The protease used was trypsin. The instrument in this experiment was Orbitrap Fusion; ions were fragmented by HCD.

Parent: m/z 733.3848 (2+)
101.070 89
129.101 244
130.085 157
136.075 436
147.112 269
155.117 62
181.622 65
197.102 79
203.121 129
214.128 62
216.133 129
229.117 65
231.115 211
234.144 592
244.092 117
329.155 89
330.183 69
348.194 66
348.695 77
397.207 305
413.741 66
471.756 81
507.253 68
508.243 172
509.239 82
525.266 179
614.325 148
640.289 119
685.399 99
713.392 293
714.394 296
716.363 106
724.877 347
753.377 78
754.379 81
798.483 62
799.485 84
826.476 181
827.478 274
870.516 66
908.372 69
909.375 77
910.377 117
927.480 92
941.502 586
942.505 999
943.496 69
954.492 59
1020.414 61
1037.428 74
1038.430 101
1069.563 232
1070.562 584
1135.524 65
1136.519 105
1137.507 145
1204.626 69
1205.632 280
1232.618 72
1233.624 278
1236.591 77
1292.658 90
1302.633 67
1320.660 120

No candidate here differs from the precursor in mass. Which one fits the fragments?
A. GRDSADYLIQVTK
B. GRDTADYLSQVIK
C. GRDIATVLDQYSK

Choice C (GRDIATVLDQYSK). Totals of matched b and y ions: 3 for A, 3 for B and 15 for C.

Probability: 99%
Identified fragments:
147.11,y1+
234.14,y2+
397.21,y3+
525.27,y4+
640.29,y5+
753.38,y6+
214.13,b2+
329.16,b3+
614.33,b6+
713.39,b7+
826.48,b8+
413.74,b8++
941.50,b9+
1069.56,b10+
1232.62,b11+
129.10,y1-H2O+
130.09,y1-NH3+
216.13,y2-H2O+
507.25,y4-H2O+
508.24,y4-NH3+
197.10,b2-NH3+
348.19,b7-H2O++
1302.63,b12-NH3+
685.40,a7+
798.48,a8+
1204.63,a11+
724.88,p-NH3++
229.12,internal DI
244.09,internal DQ
101.07,immonium Q
136.08,immonium Y